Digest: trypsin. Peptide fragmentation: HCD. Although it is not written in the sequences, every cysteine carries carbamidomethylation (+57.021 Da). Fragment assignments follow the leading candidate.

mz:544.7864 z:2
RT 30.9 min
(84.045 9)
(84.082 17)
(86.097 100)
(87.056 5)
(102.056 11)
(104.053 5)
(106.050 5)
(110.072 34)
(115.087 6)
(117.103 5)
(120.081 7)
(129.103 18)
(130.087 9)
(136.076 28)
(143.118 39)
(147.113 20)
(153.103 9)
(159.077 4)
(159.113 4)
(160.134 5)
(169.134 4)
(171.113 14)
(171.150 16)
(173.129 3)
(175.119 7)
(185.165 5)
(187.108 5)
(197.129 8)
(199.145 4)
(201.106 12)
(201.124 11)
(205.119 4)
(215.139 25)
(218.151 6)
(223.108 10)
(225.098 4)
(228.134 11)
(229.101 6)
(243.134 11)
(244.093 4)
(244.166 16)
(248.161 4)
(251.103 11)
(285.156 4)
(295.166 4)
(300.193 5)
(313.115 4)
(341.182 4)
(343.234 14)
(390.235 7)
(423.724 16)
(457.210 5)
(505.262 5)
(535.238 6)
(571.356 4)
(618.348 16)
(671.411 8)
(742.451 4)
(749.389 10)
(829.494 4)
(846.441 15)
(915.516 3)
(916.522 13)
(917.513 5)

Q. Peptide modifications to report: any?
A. No modification to report.

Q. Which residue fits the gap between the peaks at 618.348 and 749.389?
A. It works out to 131.041, which fits methionine (M) (residue mass 131.040).

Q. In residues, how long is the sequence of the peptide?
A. The peptide is 10 residues long.

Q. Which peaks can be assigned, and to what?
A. [(84.05, "immonium E-H2O"), (84.08, "immonium K-NH3"), (86.10, "immonium L/I"), (102.06, "immonium E"), (104.05, "immonium M"), (129.10, "y1-H2O"), (130.09, "y1-NH3"), (147.11, "y1"), (215.14, "a2"), (243.13, "b2"), (248.16, "y2"), (390.24, "y4"), (423.72, "y8^2"), (457.21, "internal-PMLD"), (505.26, "y5"), (618.35, "y6"), (749.39, "y7"), (846.44, "y8")]

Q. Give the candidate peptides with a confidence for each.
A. IEPMLDAATK (confidence 99%)